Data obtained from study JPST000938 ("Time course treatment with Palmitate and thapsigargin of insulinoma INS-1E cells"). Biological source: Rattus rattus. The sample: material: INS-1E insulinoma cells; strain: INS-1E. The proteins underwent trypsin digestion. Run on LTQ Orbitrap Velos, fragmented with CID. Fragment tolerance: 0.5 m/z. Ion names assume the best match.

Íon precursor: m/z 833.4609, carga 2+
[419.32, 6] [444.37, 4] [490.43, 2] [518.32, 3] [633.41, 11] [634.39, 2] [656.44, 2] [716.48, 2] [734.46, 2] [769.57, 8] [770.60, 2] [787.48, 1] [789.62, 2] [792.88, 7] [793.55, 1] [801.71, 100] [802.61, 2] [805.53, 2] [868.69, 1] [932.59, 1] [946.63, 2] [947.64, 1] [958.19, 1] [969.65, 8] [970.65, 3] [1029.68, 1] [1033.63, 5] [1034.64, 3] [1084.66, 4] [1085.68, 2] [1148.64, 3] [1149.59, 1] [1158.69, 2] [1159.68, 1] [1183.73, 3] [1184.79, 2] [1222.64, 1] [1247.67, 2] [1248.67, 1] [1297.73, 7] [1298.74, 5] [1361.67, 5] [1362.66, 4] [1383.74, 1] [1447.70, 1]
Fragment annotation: 444.37 y4 | 1033.63 y9 | 1148.64 y10 +D | 1247.67 y11 +V | 419.32 b1 +(+304.21)-N | 518.32 b2 +V | 633.41 b3 +D | 734.46 b4 +T | 946.63 b6 +VL | 1222.64 b8 +M(+15.99)E | 716.48 b4-H2O | 490.43 a2 | 634.39 b3 isotope | 947.64 b6 isotope | 1034.64 y9 isotope | 1149.59 y10 isotope | 1248.67 y11 isotope
Match: (+304.21)-NVDTVLM(+15.99)ELGVR
Match confidence: 99%
Precursor mass error: -0.1 ppm; Intensity explained: 23%; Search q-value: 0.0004; From protein: Exocyst complex component 5 (Exoc5, P97878); Residues: 598-609; Measured neutral mass: 1664.907 Da; Order taken from the database: V5-L6, M7-E8, L9-R12